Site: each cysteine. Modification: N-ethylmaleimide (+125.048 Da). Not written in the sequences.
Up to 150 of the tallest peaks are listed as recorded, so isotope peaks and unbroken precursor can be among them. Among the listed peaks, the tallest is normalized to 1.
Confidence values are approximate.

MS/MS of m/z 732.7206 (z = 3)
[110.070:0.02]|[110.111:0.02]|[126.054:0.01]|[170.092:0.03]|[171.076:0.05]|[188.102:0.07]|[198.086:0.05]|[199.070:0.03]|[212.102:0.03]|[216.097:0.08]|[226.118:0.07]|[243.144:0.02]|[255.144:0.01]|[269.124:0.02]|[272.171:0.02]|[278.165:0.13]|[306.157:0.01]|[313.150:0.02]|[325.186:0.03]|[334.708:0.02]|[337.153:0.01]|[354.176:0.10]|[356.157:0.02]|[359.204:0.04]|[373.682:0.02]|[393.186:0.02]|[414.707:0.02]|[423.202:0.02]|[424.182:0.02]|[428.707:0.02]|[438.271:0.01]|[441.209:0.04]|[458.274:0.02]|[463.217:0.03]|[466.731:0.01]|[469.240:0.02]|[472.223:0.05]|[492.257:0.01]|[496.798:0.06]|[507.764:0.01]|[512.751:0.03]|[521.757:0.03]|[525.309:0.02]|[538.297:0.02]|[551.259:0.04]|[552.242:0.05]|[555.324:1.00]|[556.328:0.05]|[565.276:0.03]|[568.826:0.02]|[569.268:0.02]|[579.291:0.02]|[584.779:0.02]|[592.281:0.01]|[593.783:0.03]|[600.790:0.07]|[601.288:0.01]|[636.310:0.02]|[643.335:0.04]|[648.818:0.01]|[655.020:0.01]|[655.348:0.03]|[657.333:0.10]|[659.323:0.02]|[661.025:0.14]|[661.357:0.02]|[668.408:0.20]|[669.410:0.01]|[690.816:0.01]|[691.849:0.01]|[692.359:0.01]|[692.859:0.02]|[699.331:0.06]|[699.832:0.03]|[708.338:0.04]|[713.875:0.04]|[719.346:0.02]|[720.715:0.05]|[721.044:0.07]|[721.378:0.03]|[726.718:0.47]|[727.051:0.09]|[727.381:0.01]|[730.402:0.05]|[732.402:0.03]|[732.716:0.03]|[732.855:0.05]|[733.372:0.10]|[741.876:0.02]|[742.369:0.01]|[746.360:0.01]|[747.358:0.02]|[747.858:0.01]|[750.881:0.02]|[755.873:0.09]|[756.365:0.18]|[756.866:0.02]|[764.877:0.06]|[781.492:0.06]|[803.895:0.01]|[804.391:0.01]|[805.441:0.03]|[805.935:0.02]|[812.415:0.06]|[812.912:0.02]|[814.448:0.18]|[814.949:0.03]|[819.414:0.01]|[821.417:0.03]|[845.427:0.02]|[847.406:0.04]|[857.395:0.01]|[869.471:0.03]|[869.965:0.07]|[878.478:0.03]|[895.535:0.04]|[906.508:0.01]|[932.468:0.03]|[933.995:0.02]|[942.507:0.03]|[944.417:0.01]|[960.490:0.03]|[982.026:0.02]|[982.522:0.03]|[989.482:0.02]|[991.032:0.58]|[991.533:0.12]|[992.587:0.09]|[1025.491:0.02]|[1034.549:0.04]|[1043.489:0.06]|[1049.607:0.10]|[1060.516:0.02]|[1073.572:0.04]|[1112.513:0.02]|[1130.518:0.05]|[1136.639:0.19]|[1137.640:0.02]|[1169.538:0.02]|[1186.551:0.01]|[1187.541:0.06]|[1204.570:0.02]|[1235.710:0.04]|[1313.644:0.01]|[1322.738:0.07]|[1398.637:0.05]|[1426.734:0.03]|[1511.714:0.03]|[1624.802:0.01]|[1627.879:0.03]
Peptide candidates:
1) QSPQQPAHSVSGPNLLPVSPR	99%
PTMs: none | Molecular formula: C95H154N30O30 | Mass error: -2.2 ppm | Share of listed intensity explained: 81% | Bond coverage: 18 of 20 | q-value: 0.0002 | From protein: Competence/damage-inducible protein CinA (FGENESH: predicted gene_6.4, A0A0K3CJ52) | Protein positions: 16-36 | Organism: Rhodotorula toruloides | Precursor neutral mass: 2195.140 Da
Peak assignments: 272.171 -> y2+, 359.204 -> y3+, 458.274 -> y4+, 555.324 -> y5+, 278.165 -> y5++, 668.408 -> y6+, 334.708 -> y6++, 781.492 -> y7+, 895.535 -> y8+, 992.587 -> y9+, 496.798 -> y9++, 1049.607 -> y10+, 525.309 -> y10++, 1136.639 -> y11+, 568.826 -> y11++, 1235.710 -> y12+, 1322.738 -> y13+, 730.402 -> y14++, 1627.879 -> y16+, 814.448 -> y16++, 878.478 -> y17++, 942.507 -> y18++, 991.032 -> y19++, 661.025 -> y19+++, 1034.549 -> y20++, 216.097 -> b2+, 313.150 -> b3+, 441.209 -> b4+, 569.268 -> b5+, 1060.516 -> b10+, 1204.570 -> b12+, 708.338 -> b14++, 764.877 -> b15++, 821.417 -> b16++, 255.144 -> y2-NH3+, 538.297 -> y5-NH3+, 805.441 -> y16-H2O++, 869.471 -> y17-H2O++, 869.965 -> y17-NH3++, 933.995 -> y18-NH3++, 982.026 -> y19-H2O++, 982.522 -> y19-NH3++, 198.086 -> b2-H2O+, 199.070 -> b2-NH3+, 423.202 -> b4-H2O+, 424.182 -> b4-NH3+, 551.259 -> b5-H2O+, 552.242 -> b5-NH3+, 719.346 -> b7-H2O+, 857.395 -> b8-NH3+, 428.707 -> b8-H2O++, 944.417 -> b9-NH3+, 472.223 -> b9-H2O++, 1043.489 -> b10-NH3+, 521.757 -> b10-H2O++, 1130.518 -> b11-NH3+, 565.276 -> b11-H2O++, 1186.551 -> b12-H2O+, 1187.541 -> b12-NH3+, 593.783 -> b12-H2O++, 1398.637 -> b14-NH3+, 699.331 -> b14-H2O++, 1511.714 -> b15-NH3+, 755.873 -> b15-H2O++, 756.365 -> b15-NH3++, 1624.802 -> b16-NH3+, 812.415 -> b16-H2O++, 188.102 -> a2+, 726.718 -> p-H2O+++, 732.716 -> p+++, 212.102 -> PN internal, 226.118 -> PQ internal, 269.124 -> GPN internal, 306.157 -> PAH internal, 325.186 -> PNL internal, 354.176 -> PQQ internal, 356.157 -> SGPN internal, 393.186 -> PAHS internal, 438.271 -> PNLL internal, 492.257 -> PAHSV internal, 579.291 -> PAHSVS internal, 659.323 -> PQQPAH internal, 110.070 -> immonium H, 556.328 -> y5+ isotope, 661.357 -> y19+++ isotope, 669.410 -> y6+ isotope, 699.832 -> b14-H2O++ isotope, 727.051 -> p-H2O+++ isotope, 727.381 -> p-H2O+++ 2nd isotope, 756.866 -> b15-NH3++ isotope, 812.912 -> b16-H2O++ isotope, 814.949 -> y16++ isotope, 991.533 -> y19++ isotope, 1137.640 -> y11+ isotope

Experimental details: The study's record names Yarrowia lipolytica and Rhodotorula toruloides. The enzyme used for digestion was trypsin. Fragmentation mode: HCD.